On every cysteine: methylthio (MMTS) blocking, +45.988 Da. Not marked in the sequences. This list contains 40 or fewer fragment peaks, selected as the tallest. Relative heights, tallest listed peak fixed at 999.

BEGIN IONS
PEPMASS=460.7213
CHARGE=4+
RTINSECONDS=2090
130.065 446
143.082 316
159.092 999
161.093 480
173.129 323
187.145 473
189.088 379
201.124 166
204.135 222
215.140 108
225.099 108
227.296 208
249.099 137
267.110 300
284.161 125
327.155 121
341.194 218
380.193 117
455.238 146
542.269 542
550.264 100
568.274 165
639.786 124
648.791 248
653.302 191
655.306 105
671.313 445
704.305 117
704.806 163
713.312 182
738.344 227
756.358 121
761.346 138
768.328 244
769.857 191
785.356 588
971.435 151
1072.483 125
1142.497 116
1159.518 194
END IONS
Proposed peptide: ISTIEHSTWNESNHGK
How sure: very high, 99%
Competing matches: none
Chemical formula: C78H118N24O28 | Error: +0.7 ppm | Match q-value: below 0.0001 | Measured neutral mass: 1838.856 Da
Annotated peaks:
* 204.135 = y2+
* 341.194 = y3+
* 455.238 = y4+
* 542.269 = y5+
* 671.313 = y6+
* 785.356 = y7+
* 971.435 = y8+
* 1072.483 = y9+
* 1159.518 = y10+
* 648.791 = y11++
* 713.312 = y12++
* 769.857 = y13++
* 201.124 = b2+
* 653.302 = y6-H2O+
* 327.155 = y6-H2O++
* 768.328 = y7-NH3+
* 1142.497 = y10-NH3+
* 639.786 = y11-H2O++
* 704.305 = y12-H2O++
* 704.806 = y12-NH3++
* 761.346 = y13-NH3++
* 284.161 = b3-H2O+
* 173.129 = a2+
* 161.093 = int. ST-CO
* 187.145 = int. TI-CO
* 189.088 = int. ST
* 215.140 = int. TI
* 225.099 = int. HS
* 249.099 = int. EH-H2O
* 267.110 = int. EH
* 380.193 = int. IEH
* 159.092 = imm. W

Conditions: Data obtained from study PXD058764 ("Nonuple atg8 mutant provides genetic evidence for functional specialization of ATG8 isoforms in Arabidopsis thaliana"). The analysed material came from Arabidopsis thaliana. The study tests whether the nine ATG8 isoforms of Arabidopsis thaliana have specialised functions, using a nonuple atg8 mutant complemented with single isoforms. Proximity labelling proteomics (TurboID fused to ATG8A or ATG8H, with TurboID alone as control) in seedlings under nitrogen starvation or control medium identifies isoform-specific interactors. Sample details: strain: Col-0; material: seedlings, 7-day-old; extract: streptavidin pull-down of biotinylated proteins, on-bead trypsin digest. For digestion, trypsin was used. Mass spectrometer: Orbitrap Exploris 480. Fragmentation method: HCD.